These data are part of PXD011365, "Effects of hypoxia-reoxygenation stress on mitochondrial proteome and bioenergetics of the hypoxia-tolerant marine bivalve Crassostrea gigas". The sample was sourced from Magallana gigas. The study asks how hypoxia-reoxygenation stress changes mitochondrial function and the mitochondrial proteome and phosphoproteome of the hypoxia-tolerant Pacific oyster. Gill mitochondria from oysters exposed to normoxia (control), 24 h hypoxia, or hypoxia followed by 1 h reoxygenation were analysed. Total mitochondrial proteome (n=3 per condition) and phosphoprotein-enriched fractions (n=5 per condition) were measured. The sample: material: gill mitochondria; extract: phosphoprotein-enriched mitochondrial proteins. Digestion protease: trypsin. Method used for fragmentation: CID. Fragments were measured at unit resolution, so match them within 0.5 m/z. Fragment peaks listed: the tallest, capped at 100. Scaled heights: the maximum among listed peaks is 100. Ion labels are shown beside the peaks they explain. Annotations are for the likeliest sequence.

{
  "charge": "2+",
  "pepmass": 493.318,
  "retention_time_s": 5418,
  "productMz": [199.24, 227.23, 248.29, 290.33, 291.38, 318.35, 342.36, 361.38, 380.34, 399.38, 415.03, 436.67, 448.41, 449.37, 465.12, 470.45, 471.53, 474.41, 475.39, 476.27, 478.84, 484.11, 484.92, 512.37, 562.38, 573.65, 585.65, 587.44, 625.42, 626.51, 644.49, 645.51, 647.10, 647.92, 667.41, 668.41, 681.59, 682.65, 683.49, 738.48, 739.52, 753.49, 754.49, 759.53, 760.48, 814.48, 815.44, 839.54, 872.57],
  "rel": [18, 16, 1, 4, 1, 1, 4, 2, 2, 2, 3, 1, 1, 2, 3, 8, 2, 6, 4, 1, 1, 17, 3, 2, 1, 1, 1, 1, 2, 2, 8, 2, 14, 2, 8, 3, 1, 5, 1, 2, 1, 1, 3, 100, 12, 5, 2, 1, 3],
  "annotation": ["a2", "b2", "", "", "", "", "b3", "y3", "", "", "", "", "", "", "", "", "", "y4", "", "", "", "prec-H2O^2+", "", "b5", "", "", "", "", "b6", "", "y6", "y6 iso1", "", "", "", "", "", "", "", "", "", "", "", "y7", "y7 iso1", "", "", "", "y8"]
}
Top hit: LIDGIILTK, 99%
Monoisotopic mass: 984.6219 Da